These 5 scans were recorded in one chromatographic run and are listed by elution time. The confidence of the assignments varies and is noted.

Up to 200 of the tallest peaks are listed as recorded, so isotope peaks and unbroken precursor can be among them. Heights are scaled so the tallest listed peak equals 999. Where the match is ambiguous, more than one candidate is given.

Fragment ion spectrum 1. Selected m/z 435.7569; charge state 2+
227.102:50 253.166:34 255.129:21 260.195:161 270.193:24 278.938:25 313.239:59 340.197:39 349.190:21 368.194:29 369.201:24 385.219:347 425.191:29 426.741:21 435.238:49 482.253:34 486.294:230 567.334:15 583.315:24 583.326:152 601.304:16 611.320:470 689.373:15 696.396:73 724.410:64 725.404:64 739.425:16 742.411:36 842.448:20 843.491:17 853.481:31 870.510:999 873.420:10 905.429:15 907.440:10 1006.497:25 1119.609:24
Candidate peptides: {"IRDPEIK": 0.50}
Fragment assignments: 260.195: y(2) +IK, 486.294: y(4) +PE, 270.193: b(2) +IR, 385.219: b(3) +D, 611.320: b(5) +PE, 724.410: b(6) +I, 583.315: y(5)-H2O, 739.425: y(6)-H2O, 253.166: b(2)-NH3, 368.194: b(3)-NH3, 583.326: a(5), 870.510: precursor, 227.102: int. PE

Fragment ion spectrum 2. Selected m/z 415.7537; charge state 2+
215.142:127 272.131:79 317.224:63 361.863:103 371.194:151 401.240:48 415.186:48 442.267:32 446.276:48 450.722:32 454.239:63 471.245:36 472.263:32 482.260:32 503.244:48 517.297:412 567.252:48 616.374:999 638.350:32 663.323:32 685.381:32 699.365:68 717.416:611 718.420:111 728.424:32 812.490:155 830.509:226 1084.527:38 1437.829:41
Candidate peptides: {"ITVAEAVK": 0.80}
Fragment assignments: 317.224: y(3) +AVK, 517.297: y(5) +AE, 616.374: y(6) +V, 717.416: y(7) +T, 215.142: b(2) +IT, 830.509: precursor, 371.194: int. VAEA, 718.420: y(7) isotope

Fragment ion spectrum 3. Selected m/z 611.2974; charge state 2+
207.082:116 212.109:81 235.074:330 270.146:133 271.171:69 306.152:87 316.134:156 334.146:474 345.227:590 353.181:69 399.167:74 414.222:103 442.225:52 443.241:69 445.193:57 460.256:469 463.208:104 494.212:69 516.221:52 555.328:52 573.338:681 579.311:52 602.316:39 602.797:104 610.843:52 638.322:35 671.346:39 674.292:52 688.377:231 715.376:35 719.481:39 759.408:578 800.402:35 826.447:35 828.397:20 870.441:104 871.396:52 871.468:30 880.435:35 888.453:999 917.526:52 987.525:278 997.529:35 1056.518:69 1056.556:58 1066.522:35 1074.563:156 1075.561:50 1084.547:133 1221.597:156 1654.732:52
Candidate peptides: no reliable match

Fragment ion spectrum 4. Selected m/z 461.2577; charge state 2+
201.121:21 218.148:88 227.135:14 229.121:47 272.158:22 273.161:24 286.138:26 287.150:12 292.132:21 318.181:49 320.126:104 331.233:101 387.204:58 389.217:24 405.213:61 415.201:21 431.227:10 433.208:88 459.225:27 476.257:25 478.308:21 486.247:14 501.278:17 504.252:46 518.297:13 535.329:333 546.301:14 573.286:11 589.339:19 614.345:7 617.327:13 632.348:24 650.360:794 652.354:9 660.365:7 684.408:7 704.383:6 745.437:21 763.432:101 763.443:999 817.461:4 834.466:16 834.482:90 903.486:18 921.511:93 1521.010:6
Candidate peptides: {"ASLDPKYK": 0.40}
Fragment assignments: 535.329: y(4), 650.360: y(5) +D, 763.432: y(6) +L, 272.158: b(3) +ASL, 518.297: y(4)-NH3, 632.348: y(5)-H2O, 745.437: y(6)-H2O, 389.217: int. PKY

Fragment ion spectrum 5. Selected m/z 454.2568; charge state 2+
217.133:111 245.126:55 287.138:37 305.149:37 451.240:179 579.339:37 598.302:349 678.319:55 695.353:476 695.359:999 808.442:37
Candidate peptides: {"VLPFFER": 0.90}
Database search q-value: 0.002
Stretches of unproven order: F4-R7
Fragment assignments: 598.302: y(4), 695.353: y(5) +P, 808.442: y(6) +L, 287.138: y(2)-NH3, 678.319: y(5)-NH3, 217.133: int. PF-CO, 245.126: int. PF

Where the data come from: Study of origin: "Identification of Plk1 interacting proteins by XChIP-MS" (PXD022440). Source species: Xenopus laevis. The study asks which chromatin-bound and nuclear proteins interact with Polo-like kinase 1 during unperturbed DNA replication in Xenopus egg extracts. Sperm nuclei replicated in extract for 15 or 60 minutes were cross-linked, their chromatin was sheared, and it was immunoprecipitated with anti-Plk1 or pre-immune control serum before shotgun proteomics. Sample details: material: chromatin immunoprecipitate from sperm nuclei replicated in egg extract; extract: formaldehyde cross-linked chromatin immunoprecipitation, in-gel tryptic digest. Digestion was done with trypsin. The spectra were recorded on TripleTOF 4600.